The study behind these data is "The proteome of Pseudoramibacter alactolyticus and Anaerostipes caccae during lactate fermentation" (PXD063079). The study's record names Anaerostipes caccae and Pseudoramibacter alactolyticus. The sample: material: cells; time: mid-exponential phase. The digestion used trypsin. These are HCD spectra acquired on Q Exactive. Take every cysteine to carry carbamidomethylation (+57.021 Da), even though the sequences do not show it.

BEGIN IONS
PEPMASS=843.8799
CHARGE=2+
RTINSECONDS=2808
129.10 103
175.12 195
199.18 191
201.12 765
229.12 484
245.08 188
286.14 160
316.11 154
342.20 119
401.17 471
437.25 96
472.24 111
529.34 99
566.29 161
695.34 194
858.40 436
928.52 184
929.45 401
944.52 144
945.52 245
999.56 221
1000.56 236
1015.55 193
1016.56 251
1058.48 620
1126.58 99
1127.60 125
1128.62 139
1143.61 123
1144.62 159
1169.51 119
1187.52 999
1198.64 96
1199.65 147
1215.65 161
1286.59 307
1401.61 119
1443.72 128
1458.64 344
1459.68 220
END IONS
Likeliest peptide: DLGDVEEAYEEVYR [0.99]
PTMs: none
Elemental formula: C73H107N17O29
Calculated mass: 1685.7421 Da
Precursor error: +1.9 ppm
Matched intensity: 56%
Cleavages seen: 10 of 13
Protein match: Phosphoribosylaminoimidazole-succinocarboxamide synthase (purC, B0MBN9)
Location: 217-230
Neutral mass: 1685.745 Da
Order not shown by the fragments: D1-L2, E7-A8, V12-Y13
Assigned peaks: 175.12 = y1 | 437.25 = y3 | 566.29 = y4 | 695.34 = y5 | 858.40 = y6 | 1058.48 = y8 | 1187.52 = y9 | 1286.59 = y10 | 1401.61 = y11 | 1458.64 = y12 | 229.12 = b2 | 286.14 = b3 | 401.17 = b4 | 1169.51 = y9-H2O | 201.12 = a2